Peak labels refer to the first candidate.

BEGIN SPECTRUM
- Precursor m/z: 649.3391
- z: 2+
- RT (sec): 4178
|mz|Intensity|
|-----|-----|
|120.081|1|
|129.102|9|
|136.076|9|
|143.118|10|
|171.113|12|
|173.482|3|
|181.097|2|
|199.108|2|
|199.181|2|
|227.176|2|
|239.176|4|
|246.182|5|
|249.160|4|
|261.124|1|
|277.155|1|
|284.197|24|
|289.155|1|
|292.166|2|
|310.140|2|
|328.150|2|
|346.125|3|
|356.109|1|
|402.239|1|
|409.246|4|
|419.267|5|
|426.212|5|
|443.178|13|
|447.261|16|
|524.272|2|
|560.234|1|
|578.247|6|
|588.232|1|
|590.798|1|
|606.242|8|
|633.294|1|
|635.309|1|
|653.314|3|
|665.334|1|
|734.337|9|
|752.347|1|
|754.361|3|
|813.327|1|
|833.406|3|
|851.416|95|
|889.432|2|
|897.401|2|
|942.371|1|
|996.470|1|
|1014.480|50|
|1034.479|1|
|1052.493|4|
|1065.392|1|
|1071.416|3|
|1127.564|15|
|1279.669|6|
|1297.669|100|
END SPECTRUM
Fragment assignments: 246.182 [y2 +KV] | 409.246 [y3 +Y] | 524.272 [y4 +D] | 653.314 [y5 +E] | 754.361 [y6 +T] | 851.416 [y7 +P] | 426.212 [y7++] | 1014.480 [y8 +Y] | 1127.564 [y9 +L] | 171.113 [b2 +GL] | 284.197 [b3 +L] | 447.261 [b4 +Y] | 889.432 [b8] | 1052.493 [b9 +Y] | 590.798 [b10++ +K] | 635.309 [y5-H2O] | 833.406 [y7-H2O] | 996.470 [y8-H2O] | 1034.479 [b9-H2O] | 143.118 [a2] | 419.267 [a4] | 1297.669 [p] | 181.097 [internal PT-H2O] | 199.108 [internal PT] | 199.181 [internal LL-CO] | 227.176 [internal LL] | 249.160 [internal LY-CO] | 261.124 [internal YP] | 277.155 [internal LY] | 292.166 [internal YK] | 310.140 [internal PTE-H2O] | 328.150 [internal PTE] | 346.125 [internal TED] | 443.178 [internal PTED] | 606.242 [internal PTEDY] | 734.337 [internal PTEDYK] | 136.076 [Imm-Y]
Ranked matches:
#1 GLLYPTEDYKV, 0.99
Mods: none; Precursor error: +2.7 ppm; Intensity explained: 90%; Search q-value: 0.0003; Protein's organism: Homo sapiens; Order not shown by the fragments: G1-L2

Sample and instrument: The sample under study is from Homo sapiens. The spectra come from peptides that were not subjected to protease digestion. Instrument used: Orbitrap Fusion.